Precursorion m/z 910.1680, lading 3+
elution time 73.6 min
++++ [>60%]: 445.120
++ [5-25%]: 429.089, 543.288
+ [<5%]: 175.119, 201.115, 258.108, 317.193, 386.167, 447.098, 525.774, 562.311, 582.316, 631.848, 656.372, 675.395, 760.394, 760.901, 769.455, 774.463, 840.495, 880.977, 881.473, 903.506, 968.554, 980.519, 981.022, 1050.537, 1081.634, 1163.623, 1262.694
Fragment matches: 175.119 is y1 | 317.193 is y3 | 386.167 is internal QEQ | 543.288 is y5 | 562.311 is b2 | 656.372 is y6 | 675.395 is b3 | 769.455 is y7 | 774.463 is b4 | 840.495 is y8 | 903.506 is b5 | 968.554 is y9 | 1050.537 is b6 | 1081.634 is y10 | 1163.623 is b7 | 1262.694 is b8
Proposed peptide: [iTRAQ8plex]-EQIVEM[Oxidation]LVQEQLQAILPEAAR (confidence 0.99)
Theoretical neutral mass: 2727.4784 Da; Explained intensity: 26%; Cleavages seen: 15 of 20; Protein: SCAN domain-containing protein 1 (Scand1, A6KIA5); Residues: 108-128; Measured neutral mass: 2727.482 Da; Residues the ladder does not order: E1-Q2, Q9-Q11, P17-E18

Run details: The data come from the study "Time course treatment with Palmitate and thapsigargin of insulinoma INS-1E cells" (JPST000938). Organism of origin: Rattus rattus. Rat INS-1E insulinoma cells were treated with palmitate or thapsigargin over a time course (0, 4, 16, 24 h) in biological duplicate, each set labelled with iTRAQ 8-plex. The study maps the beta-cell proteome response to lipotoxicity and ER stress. Sample conditions: material: INS-1E insulinoma cells; strain: INS-1E. The digestion used trypsin. Peptides were fragmented with HCD and the spectra were recorded on LTQ Orbitrap Velos.